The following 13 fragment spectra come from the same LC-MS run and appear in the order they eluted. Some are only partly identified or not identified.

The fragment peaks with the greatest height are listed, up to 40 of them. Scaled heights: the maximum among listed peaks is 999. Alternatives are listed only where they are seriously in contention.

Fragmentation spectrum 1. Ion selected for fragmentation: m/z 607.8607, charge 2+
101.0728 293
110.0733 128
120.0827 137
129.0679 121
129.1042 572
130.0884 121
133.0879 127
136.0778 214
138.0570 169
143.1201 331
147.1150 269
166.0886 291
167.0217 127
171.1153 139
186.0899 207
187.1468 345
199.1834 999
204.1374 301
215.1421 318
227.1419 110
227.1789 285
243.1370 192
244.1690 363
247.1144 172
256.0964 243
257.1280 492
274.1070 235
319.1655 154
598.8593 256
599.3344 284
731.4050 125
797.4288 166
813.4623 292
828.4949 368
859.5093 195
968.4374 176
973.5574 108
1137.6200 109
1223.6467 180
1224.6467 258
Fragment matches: 147.1150 is y1 +K | 204.1374 is y2 +G | 319.1655 is y3 +N(deam) | 731.4050 is y7 | 859.5093 is y8 +K | 243.1370 is b2 +EL | 129.1042 is y1-H2O | 130.0884 is y1-NH3 | 215.1421 is a2 | 598.8593 is prec-H2O^2+
Peptide candidates: {"ELLKEVIAN(deam)GK": "moderate, 80%"}

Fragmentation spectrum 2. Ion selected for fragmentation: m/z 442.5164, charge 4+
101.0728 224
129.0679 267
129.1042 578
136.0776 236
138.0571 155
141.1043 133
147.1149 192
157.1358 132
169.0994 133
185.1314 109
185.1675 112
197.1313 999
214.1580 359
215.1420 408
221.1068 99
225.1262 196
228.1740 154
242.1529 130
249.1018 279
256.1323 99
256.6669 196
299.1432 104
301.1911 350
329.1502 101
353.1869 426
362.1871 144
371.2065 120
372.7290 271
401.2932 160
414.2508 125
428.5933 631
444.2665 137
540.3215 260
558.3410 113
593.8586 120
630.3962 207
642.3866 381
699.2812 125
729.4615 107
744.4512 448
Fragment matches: 147.1149 is y1 +K | 301.1911 is y3 +PG | 744.4512 is y7 | 372.7290 is y7^2+ | 558.3410 is y10^2+ +SK(cam)V | 593.8586 is y11^2+ +A | 642.3866 is y12^2+ +P | 428.5933 is y12^3+ | 129.1042 is y1-H2O | 225.1262 is b2-H2O | 353.1869 is b3-H2O | 215.1420 is a2 | 256.1323 is PAS internal | 444.2665 is PAFK internal | 540.3215 is PASK(cam)V internal | 101.0728 is Imm-Q
Peptide candidates: {"EIQIPASK(cam)VPAFKPGK": "weak, 40%"}

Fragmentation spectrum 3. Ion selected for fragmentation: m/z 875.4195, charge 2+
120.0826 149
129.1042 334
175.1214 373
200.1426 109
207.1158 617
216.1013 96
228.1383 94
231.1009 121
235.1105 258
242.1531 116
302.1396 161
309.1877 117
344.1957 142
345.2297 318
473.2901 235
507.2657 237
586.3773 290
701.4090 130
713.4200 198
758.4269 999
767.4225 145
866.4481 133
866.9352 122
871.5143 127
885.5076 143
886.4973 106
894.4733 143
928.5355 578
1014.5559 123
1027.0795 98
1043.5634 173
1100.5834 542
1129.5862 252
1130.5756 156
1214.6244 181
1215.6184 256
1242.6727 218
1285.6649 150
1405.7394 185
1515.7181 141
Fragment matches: 175.1214 is y1 +R | 345.2297 is y3 +GI | 473.2901 is y4 +Q | 586.3773 is y5 +I | 701.4090 is y6 +D | 758.4269 is y7 +G | 871.5143 is y8 +I | 928.5355 is y9 +G | 1043.5634 is y10 +D | 1100.5834 is y11 +G | 1214.6244 is y12 +N | 1285.6649 is y13 +A | 1515.7181 is y15 +N(deam)D | 235.1105 is b2 +SF | 207.1158 is a2 | 228.1383 is GIG internal | 242.1531 is IQ internal | 120.0826 is Imm-F | 1215.6184 is y12 iso1
Peptide candidates: {"SFN(deam)DANGDGIGDIQGIR": "moderate, 80%", "SFNDAN(deam)GDGIGDIQGIR": "very weak, 15%"}
Protein match: Alpha,alpha-phosphotrehalase (treC, A0A1D2LT62)

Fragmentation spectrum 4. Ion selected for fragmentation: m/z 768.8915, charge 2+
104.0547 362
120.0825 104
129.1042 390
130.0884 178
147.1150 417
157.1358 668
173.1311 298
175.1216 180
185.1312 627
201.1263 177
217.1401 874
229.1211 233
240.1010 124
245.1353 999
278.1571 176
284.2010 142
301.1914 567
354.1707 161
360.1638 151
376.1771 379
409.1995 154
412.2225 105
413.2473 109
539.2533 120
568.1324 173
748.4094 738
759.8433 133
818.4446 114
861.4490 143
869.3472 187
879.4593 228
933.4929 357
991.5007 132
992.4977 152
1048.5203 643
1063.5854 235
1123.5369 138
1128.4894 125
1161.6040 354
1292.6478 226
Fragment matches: 147.1150 is y1 +K | 301.1914 is y3 +PG | 185.1312 is b2 +AI | 284.2010 is b3 +V | 413.2473 is b4 +E | 129.1042 is y1-H2O | 130.0884 is y1-NH3 | 412.2225 is y4-H2O | 157.1358 is a2 | 360.1638 is VEM internal | 104.0547 is Imm-M
Peptide candidates: {"AIVEMMDTTLEPGK as its M+2 isotope": "moderate, 80%"}

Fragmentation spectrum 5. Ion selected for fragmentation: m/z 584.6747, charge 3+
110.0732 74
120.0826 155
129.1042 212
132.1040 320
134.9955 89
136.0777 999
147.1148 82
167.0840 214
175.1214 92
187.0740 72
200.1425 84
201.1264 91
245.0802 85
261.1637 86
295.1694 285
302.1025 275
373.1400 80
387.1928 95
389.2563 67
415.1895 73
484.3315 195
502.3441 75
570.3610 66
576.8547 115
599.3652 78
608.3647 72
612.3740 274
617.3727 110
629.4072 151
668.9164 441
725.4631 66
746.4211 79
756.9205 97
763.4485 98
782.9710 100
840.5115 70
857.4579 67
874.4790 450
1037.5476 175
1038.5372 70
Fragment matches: 175.1214 is y1 +R | 629.4072 is y5 | 576.8547 is y10^2+ | 612.3740 is y11^2+ +A | 668.9164 is y12^2+ +I | 725.4631 is y13^2+ +I | 782.9710 is y14^2+ +D | 187.0740 is b2 +AD | 302.1025 is b3 +D | 415.1895 is b4 +I | 387.1928 is a4
Peptide candidates: {"ADDIIAGRNPVLEVLR as its M+1 isotope": "strong, 90%"}
Mods: none | Protein match: 23S rRNA (Guanosine(2251)-2'-O)-methyltransferase RlmB (rlmB, A0A1D2KGZ7)

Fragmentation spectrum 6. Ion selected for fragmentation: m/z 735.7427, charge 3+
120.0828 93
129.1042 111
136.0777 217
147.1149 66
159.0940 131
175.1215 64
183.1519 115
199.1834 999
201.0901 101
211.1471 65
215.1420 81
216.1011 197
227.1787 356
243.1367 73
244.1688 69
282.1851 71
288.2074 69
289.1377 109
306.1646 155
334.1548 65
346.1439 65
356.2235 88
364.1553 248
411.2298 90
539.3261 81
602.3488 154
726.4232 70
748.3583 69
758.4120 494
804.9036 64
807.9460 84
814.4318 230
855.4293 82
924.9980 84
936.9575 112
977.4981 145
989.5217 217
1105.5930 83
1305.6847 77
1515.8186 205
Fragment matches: 175.1215 is y1 +R | 288.2074 is y2 +L | 602.3488 is y4 +WQ | 814.4318 is y6 +PD | 977.4981 is y7 +Y | 1105.5930 is y8 +K | 1305.6847 is y10 +AE | 1515.8186 is y12 +PI | 758.4120 is y12^2+ | 807.9460 is y13^2+ +V | 924.9980 is y15^2+ +AY | 989.5217 is y16^2+ +E | 227.1787 is b2 +LI | 356.2235 is b3 +E | 199.1834 is a2 | 183.1519 is PI-CO internal | 201.0901 is EA internal | 211.1471 is PI internal | 215.1420 is IE-CO internal | 243.1367 is IE internal | 282.1851 is PIA internal | 346.1439 is EAY-H2O internal | 364.1553 is EAY internal | 411.2298 is PIAE internal | 539.3261 is PIAEK internal | 136.0777 is Imm-Y | 159.0940 is Imm-W
Peptide candidates: {"LIEAYVPIAEKYPDWQLR as its M+1 isotope": "very strong, 99%"}
Mods: none | Protein match: Glycosyltransferase family 4 protein (CNY62_02900, A0A1D2KXV3)

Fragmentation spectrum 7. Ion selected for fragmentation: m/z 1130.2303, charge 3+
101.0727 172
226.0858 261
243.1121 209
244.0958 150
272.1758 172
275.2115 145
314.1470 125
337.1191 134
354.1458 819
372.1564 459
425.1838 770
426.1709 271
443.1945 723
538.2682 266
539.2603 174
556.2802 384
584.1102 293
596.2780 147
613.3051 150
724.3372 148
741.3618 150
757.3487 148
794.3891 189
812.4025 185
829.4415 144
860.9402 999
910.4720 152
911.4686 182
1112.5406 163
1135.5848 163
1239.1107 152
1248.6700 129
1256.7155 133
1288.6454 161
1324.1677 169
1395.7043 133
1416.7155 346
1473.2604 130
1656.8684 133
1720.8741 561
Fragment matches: 275.2115 is y2 +KK | 1135.5848 is y9 | 1248.6700 is y10 +I | 1395.7043 is y11 +M(ox) | 1720.8741 is y14 +PEV | 860.9402 is y14^2+ | 910.4720 is y15^2+ +V | 1239.1107 is y21^2+ | 1288.6454 is y22^2+ +V | 1324.1677 is y23^2+ +A | 1416.7155 is y25^2+ +GQ | 1473.2604 is y26^2+ +L | 244.0958 is b2 +EN | 372.1564 is b3 +Q | 443.1945 is b4 +A | 556.2802 is b5 +L | 613.3051 is b6 +G | 741.3618 is b7 +Q | 812.4025 is b8 +A | 911.4686 is b9 +V | 1656.8684 is y14-CH4SO | 226.0858 is b2-H2O | 354.1458 is b3-H2O | 425.1838 is b4-H2O | 426.1709 is b4-NH3 | 538.2682 is b5-H2O | 596.2780 is b6-NH3 | 724.3372 is b7-NH3 | 794.3891 is b8-H2O | 243.1121 is NQ internal | 101.0727 is Imm-Q
Peptide candidates: {"ENQALGQAVENAEVDVPEVM(ox)IEQETEMLKK as its M+1 isotope": "strong, 90%"}
Mods: oxidation on M20 | Protein match: Trigger factor (tig, A0A1D2L5E3)

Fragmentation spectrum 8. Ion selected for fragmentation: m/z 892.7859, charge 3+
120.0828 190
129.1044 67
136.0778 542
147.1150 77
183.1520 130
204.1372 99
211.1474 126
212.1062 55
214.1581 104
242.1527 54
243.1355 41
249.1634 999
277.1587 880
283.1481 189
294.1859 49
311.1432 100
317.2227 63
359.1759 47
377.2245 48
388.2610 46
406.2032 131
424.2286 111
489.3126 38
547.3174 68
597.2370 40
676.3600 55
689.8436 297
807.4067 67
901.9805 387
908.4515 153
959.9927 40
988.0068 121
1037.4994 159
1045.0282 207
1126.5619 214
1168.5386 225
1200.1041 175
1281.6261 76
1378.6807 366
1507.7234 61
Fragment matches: 147.1150 is y1 +K | 204.1372 is y2 +G | 317.2227 is y3 +L | 388.2610 is y4 +A | 489.3126 is y5 +T | 901.9805 is y16^2+ | 988.0068 is y18^2+ +GD | 1045.0282 is y19^2+ +N | 1126.5619 is y20^2+ +Y | 1200.1041 is y21^2+ +F | 1281.6261 is y22^2+ +Y | 277.1587 is b2 +IY | 424.2286 is b3 +F | 129.1044 is y1-H2O | 249.1634 is a2 | 242.1527 is ALG internal | 243.1355 is EI internal | 283.1481 is YF-CO internal | 311.1432 is YF internal | 120.0828 is Imm-F | 136.0778 is Imm-Y
Peptide candidates: {"IYFYNGDPEEIERFNEGLTALGK as its M+1 isotope": "very strong, 99%"}
Mods: none

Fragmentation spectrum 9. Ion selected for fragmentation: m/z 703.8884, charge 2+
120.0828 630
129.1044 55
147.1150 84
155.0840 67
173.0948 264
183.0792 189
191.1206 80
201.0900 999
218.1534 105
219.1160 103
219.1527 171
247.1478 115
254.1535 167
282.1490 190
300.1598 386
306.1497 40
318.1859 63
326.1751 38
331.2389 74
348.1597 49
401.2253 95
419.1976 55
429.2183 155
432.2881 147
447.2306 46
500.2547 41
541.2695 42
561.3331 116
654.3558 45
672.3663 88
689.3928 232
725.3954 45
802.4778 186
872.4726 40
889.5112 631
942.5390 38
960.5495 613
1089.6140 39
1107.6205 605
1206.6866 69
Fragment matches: 147.1150 is y1 +K | 218.1534 is y2 +A | 331.2389 is y3 +L | 432.2881 is y4 +T | 561.3331 is y5 +E | 689.3928 is y6 +Q | 802.4778 is y7 +I | 889.5112 is y8 +S | 960.5495 is y9 +A | 1107.6205 is y10 +F | 1206.6866 is y11 +V | 201.0900 is b2 +EA | 300.1598 is b3 +V | 447.2306 is b4 +F | 129.1044 is y1-H2O | 672.3663 is y6-NH3 | 942.5390 is y9-H2O | 1089.6140 is y10-H2O | 183.0792 is b2-H2O | 282.1490 is b3-H2O | 429.2183 is b4-H2O | 500.2547 is b5-H2O | 173.0948 is a2 | 191.1206 is FA-CO internal | 219.1160 is FA internal | 219.1527 is VF-CO internal | 247.1478 is VF internal | 306.1497 is FAS internal | 318.1859 is AVF internal | 120.0828 is Imm-F
Peptide candidates: {"EAVFASIQETLAK": "very strong, 99%"}
Mods: none | Protein match: HU family DNA-binding protein (hbs, A0A1D2JWY2)

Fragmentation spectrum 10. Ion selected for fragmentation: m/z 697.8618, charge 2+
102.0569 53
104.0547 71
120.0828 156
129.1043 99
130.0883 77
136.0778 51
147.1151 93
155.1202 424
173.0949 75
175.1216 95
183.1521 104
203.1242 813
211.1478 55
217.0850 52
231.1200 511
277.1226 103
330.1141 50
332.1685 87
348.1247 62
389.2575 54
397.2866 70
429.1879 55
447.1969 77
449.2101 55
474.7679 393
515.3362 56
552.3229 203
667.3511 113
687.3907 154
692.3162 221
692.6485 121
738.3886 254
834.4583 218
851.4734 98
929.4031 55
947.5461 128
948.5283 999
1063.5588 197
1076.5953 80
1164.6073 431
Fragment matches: no ion series assigned
Peptide candidates: no reliable match

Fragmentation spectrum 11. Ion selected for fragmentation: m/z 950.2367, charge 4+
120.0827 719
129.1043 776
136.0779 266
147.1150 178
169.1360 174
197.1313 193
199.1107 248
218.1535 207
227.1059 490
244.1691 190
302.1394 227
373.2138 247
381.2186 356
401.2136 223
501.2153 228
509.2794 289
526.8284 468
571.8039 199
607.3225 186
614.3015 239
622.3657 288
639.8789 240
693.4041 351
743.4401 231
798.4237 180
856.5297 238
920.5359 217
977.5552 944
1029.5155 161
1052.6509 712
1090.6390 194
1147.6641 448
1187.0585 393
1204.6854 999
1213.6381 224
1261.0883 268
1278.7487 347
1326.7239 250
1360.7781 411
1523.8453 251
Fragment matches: 147.1150 is y1 +K | 244.1691 is y2 +P | 373.2138 is y3 +E | 743.4401 is y7 | 856.5297 is y8 +I | 1052.6509 is y10 +PV | 526.8284 is y10^2+ | 1278.7487 is y12 +PE | 639.8789 is y12^2+ | 129.1043 is y1-H2O | 120.0827 is Imm-F
Peptide candidates: {"NTTTGDTLC(cam)DEKHPVILESMEFPEPVISVAIEPK as its M+1 isotope": "very weak, 35%", "N(deam)TTTGDTLC(cam)DEKHPVILESMEFPEPVISVAIEPK": "very weak, 20%"}

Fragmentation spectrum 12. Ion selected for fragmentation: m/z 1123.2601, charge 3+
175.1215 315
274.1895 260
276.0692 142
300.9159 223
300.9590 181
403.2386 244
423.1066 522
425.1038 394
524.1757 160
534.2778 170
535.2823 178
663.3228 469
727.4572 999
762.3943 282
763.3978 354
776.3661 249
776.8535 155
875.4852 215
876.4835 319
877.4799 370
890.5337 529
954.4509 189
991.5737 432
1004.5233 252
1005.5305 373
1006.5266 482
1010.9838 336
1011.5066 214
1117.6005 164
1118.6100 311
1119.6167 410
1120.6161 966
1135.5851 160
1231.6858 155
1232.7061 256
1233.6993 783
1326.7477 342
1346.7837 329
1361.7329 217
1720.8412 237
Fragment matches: 175.1215 is y1 +R | 727.4572 is y7 | 890.5337 is y8 +Y | 991.5737 is y9 +T | 1120.6161 is y10 +E | 1233.6993 is y11 +I | 1346.7837 is y12 +L | 776.3661 is b14^2+ | 954.4509 is b17^2+ +VEQ | 1010.9838 is b18^2+ +L
Peptide candidates: {"RFVSQATDDTATEEVEQLLIETYPTGLLAR as its M+1 isotope": "strong, 90%"}
Mods: none

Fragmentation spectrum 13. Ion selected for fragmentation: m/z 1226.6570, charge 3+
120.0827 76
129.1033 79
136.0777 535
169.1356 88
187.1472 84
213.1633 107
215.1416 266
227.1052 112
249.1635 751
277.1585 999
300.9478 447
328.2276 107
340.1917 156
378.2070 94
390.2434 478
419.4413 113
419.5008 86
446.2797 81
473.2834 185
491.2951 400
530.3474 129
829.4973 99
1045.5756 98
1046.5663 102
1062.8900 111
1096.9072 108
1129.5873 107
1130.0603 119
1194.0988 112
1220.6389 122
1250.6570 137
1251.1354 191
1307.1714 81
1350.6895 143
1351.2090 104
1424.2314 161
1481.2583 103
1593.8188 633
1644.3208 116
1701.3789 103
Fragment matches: 530.3474 is y4 | 829.4973 is y7 +AID | 1045.5756 is y9 +TD | 1129.5873 is y21^2+ | 1194.0988 is y22^2+ +E | 1250.6570 is y23^2+ +L | 1307.1714 is y24^2+ +L | 1350.6895 is y25^2+ +S | 1424.2314 is y26^2+ +F | 1593.8188 is y29^2+ +PEI | 1644.3208 is y30^2+ +T | 277.1585 is b2 +YL | 390.2434 is b3 +L | 491.2951 is b4 +T | 129.1033 is y1-H2O | 473.2834 is b4-H2O | 1046.5663 is b9-H2O | 249.1635 is a2 | 1220.6389 is prec-NH3^3+ | 187.1472 is LT-CO internal | 215.1416 is LT internal | 227.1052 is PE internal | 328.2276 is LLT internal | 340.1917 is PEI internal | 120.0827 is Imm-F | 136.0777 is Imm-Y
Peptide candidates: {"YLLTPEIFSLLETQEAGAGDEIQLTDAIDRLNK as its M+1 isotope": "strong, 90%"}
Mods: none | Protein match: UTP--glucose-1-phosphate uridylyltransferase (galU, A0A1D2LPG8)

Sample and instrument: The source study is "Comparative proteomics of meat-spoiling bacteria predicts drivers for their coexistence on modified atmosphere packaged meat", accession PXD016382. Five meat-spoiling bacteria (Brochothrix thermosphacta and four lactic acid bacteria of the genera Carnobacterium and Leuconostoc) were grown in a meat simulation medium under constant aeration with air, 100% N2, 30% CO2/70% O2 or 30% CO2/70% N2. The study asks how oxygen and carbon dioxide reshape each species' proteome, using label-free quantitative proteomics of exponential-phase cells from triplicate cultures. Conditions of this sample: material: bacterial cells; medium: meat simulation medium; time: exponential growth phase. Protease for the digest: trypsin. For these measurements the instrument was Q Exactive HF-X and fragmentation was done by HCD.